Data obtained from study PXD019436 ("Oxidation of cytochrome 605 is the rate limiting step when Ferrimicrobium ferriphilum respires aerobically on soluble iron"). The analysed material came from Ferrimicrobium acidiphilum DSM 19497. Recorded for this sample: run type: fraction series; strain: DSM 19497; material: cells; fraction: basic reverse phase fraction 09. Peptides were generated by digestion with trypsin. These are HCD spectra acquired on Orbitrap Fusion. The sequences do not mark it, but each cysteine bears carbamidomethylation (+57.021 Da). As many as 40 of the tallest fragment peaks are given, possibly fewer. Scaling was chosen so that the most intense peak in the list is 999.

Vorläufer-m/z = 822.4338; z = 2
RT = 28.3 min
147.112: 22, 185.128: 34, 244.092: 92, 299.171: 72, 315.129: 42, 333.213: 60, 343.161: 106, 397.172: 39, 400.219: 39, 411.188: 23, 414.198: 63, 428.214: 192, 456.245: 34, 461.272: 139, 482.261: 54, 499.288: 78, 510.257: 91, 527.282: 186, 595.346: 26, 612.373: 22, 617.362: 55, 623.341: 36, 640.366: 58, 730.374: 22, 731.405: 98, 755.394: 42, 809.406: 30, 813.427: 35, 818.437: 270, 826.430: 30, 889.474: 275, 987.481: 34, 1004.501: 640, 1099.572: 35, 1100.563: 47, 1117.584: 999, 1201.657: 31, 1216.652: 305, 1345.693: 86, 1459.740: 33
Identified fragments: y1 (147.112), y3 (333.213), y5 (461.272), y7 (617.362), y8 (731.405), y9 (818.437), y10 (889.474), y11 (1004.501), y12 (1117.584), y13 (1216.652), y14 (1345.693), y15 (1459.740), y15++ (730.374), b2 (185.128), b3 (299.171), b4 (428.214), b5 (527.282), b6 (640.366), b7 (755.394), b8 (826.430), y11-NH3 (987.481), y12-H2O (1099.572), y12-NH3 (1100.563), b4-NH3 (411.188), b5-NH3 (510.257), b6-NH3 (623.341), b8-NH3 (809.406), a4 (400.219), a5 (499.288), a6 (612.373), prec-H2O++ (813.427), int. NE (244.092), int. ANE (315.129), int. NEV (343.161), int. ANEV (414.198), int. NEVL (456.245)
Assignment: LANEVLDASNGVGASVK (99%)
PTMs: none | Calculated mass: 1642.8526 Da | Precursor mass error: +0.3 ppm | Share of listed intensity explained: 97% | Bond coverage: 12 of 16 | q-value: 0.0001 | Protein match: Small ribosomal subunit protein uS7 (rpsG, A0A0D8FWS8) | Measured neutral mass: 1642.853 Da